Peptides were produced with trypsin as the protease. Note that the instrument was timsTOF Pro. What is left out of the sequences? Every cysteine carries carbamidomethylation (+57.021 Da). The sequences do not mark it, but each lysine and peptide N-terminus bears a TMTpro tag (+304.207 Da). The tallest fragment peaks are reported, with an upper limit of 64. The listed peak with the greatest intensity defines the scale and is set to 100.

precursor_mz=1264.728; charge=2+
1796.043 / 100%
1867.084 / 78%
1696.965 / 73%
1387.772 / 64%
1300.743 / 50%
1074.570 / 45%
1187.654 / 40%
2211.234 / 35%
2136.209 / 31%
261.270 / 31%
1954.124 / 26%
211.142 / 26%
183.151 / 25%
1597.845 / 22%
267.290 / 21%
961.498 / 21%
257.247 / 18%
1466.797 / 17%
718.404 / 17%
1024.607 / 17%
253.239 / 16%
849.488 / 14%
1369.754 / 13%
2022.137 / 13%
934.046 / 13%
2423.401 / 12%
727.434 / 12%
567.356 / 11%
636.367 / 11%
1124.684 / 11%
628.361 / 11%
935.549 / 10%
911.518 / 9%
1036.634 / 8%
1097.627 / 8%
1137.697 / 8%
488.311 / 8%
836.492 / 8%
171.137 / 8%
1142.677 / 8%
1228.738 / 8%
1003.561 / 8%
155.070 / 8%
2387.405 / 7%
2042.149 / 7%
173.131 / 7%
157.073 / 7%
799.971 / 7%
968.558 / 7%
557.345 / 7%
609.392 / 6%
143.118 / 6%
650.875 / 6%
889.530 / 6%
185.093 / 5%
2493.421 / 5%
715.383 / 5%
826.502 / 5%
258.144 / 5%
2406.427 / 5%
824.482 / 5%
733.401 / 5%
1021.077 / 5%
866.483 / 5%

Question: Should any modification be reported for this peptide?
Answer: No, none to report.

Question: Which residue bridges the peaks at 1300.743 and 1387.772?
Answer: Gap of 87.029 observed, consistent with residue mass 87.032 for serine (S).

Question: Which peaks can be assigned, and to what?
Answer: {"y5": 488.311, "y8": 733.401, "b4": 718.404, "b6": 961.498, "b7": 1074.570, "b8": 1187.654, "b9": 1300.743, "b10": 1387.772, "b13": 1696.965, "b14": 1796.043, "b15": 1867.084, "b16": 1954.124, "b19": 2211.234, "b21": 2423.401, "b10-H2O": 1369.754, "b11-H2O": 1466.797, "b18-H2O": 2136.209, "int. SP": 185.093, "int. PL": 211.142, "int. VAS": 258.144}

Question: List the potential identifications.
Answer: DQAVENILLSPLVVASSLGLVS (confidence 0.99)